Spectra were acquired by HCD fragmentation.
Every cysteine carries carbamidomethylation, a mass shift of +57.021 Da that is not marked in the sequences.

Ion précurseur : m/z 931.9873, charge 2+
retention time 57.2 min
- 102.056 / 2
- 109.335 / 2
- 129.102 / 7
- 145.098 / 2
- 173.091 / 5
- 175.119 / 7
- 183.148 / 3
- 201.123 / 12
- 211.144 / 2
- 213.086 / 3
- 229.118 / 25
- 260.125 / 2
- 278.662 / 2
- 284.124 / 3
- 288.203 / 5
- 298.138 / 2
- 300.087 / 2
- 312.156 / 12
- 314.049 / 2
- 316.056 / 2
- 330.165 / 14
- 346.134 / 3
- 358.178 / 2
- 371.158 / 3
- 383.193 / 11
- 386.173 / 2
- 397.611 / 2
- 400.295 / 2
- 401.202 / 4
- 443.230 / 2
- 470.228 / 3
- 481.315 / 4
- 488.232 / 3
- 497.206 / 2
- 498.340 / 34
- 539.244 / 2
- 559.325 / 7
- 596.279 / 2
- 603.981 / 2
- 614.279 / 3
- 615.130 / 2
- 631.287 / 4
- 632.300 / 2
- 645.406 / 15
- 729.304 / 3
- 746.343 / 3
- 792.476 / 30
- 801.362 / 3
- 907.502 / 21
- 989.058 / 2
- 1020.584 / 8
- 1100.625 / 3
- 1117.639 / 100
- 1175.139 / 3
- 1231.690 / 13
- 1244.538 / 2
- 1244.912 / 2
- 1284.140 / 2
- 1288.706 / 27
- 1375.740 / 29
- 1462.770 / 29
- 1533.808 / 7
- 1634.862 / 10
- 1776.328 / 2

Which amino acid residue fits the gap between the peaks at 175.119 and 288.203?
The separation is 113.084, consistent with leucine or isoleucine (L/I) at residue mass 113.084.

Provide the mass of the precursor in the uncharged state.
The value is 1861.960 Da, the product of (m/z − 1.00728) and 2.

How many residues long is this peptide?
17 residues in total.

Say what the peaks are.
102.056 Imm-E
145.098 int(TA-CO)
173.091 int(TA)
175.119 y1+
183.148 int(PL-CO)
201.123 a2+
211.144 int(PL)
229.118 b2+
260.125 int(TAS)
288.203 y2+
312.156 b3-H2O+
330.165 b3+
346.134 int(SSGN)
383.193 b4-H2O+
401.202 b4+
470.228 b5-H2O+
481.315 y4-NH3+
488.232 b5+
498.340 y4+
559.325 y9++
614.279 b7-H2O+
645.406 y5+
729.304 b8-NH3+
792.476 y6+
907.502 y7+
1020.584 y8+
1100.625 y9-NH3+
1117.639 y9+
1231.690 y10+
1288.706 y11+
1375.740 y12+
1462.770 y13+
1533.808 y14+
1634.862 y15+

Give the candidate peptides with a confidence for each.
VETASSGNPLDFFPILR
Probability: 99%

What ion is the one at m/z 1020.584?
That's y8+ at m/z 1020.584, in other words the last 8 residues (LDFFPILR), charge 1+.